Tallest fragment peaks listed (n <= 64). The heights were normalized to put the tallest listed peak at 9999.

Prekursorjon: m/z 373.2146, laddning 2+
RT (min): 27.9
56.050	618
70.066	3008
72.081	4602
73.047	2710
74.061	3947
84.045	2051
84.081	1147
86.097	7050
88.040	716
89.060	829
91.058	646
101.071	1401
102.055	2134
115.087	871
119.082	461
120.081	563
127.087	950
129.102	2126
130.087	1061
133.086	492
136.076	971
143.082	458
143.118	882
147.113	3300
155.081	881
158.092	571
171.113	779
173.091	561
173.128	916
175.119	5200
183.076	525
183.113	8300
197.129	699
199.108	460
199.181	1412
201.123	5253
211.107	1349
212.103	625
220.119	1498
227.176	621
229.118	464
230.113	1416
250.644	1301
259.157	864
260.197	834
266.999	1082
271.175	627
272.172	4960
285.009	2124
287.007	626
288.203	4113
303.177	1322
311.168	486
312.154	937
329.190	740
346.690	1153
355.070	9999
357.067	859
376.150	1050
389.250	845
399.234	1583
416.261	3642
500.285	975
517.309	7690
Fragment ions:
- T immonium, 74.061
- L/I immonium, 86.097
- a1, 88.040
- y1-NH3, 158.092
- y1, 175.119
- a2, 201.123
- b2-H2O, 211.107
- b2, 229.118
- y5-NH3++, 250.644
- y5++, 259.157
- y3, 303.177
- b3-H2O, 312.154
- y4-NH3, 399.234
- y4, 416.261
- y5-NH3, 500.285
- y5, 517.309
ID: DLTLAGR
Match confidence: 0.55
Alternative assignments: none found

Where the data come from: The sample was prepared from Homo sapiens. The proteins underwent trypsin digestion. Fragment spectra were generated by HCD and measured on Q Exactive HF.